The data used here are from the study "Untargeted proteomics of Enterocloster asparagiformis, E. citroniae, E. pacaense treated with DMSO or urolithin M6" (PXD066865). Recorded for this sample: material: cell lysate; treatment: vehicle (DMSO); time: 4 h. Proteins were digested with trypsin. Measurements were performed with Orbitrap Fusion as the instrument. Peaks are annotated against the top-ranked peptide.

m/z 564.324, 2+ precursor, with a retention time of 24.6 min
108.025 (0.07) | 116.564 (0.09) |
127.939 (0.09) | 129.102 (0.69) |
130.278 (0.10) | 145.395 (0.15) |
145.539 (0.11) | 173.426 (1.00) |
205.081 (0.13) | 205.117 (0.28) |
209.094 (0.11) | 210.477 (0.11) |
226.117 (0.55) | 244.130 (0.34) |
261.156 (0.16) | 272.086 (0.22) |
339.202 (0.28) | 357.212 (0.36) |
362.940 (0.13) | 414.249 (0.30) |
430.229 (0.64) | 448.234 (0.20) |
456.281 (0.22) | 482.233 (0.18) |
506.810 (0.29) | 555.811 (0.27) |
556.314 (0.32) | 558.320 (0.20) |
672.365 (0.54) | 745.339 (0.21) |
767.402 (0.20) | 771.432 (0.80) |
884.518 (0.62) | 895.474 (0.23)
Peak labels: no ion series assigned
Proposed sequence: none found
Neutral mass: 1126.633 Da